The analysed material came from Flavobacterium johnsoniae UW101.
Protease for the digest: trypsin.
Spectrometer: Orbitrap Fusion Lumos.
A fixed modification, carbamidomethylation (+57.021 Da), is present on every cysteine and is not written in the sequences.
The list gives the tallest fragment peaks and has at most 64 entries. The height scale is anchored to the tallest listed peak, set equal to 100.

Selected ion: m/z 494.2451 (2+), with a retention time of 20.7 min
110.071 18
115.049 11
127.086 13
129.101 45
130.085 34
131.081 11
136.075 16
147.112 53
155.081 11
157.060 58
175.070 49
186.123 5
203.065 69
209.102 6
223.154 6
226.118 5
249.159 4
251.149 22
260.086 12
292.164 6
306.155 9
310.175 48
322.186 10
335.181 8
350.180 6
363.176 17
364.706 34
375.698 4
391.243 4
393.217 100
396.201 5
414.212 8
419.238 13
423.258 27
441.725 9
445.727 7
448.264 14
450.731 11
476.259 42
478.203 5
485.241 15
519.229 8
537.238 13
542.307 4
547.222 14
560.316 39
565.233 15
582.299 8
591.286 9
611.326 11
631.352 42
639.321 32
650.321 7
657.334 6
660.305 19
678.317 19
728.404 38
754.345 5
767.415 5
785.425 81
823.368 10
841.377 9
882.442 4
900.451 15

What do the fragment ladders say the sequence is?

The uncharged mass of the precursor at m/z 494.2451 (2+) is 986.476 Da.

y series | from C-terminus | start H2O + H+ (19.018):
y1 147.112: +128.094 = K
y2 310.175: +163.063 = Y
y3 423.258: +113.083 = L/I
y4 560.316: +137.058 = H
y5 631.352: +71.036 = A
y6 728.404: +97.052 = P
y7 785.425: +57.021 = G
y8 900.451: +115.026 = D
The whole peptide (MH+) lies 87.03 above the last y ion, matching S

b-ion series, N-terminus onward, starting at 1.007 (a proton):
b2 203.065: +202.058 = possibly A + M, or D + S
b3 260.086: +57.021 = G
b 565.233: +305.147 = a gap, not read here
b 678.317: +113.084 = L/I
b 841.377: +163.060 = Y
Beyond the last b ion, up to the whole peptide (MH+, less water): 128.10 = K

It matches SDGPAHLYK, which is 986.482 Da by calculation. Note that the steps do not separate L from I.

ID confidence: near certain
Peak labels:
mz,ion
110.07,immonium H
127.09,int GP-CO
129.10,y1-H2O
130.09,y1-NH3
136.08,immonium Y
147.11,y1
155.08,int GP
175.07,a2
203.07,b2
209.10,int AH
223.15,int HL-CO
226.12,int GPA
251.15,int HL
260.09,b3
292.16,y2-H2O
306.16,int PAH
310.18,y2
322.19,int AHL
363.18,int GPAH
364.71,y6++
393.22,y7++
414.21,int HLY
419.24,int PAHL
423.26,y3
441.73,y8-H2O++
450.73,y8++
485.24,parent-H2O++
537.24,a6
542.31,y4-H2O
547.22,b6-H2O
560.32,y4
565.23,b6
582.30,int PAHLY
631.35,y5
650.32,a7
660.31,b7-H2O
678.32,b7
728.40,y6
785.43,y7
823.37,b8-H2O
841.38,b8
882.44,y8-H2O
900.45,y8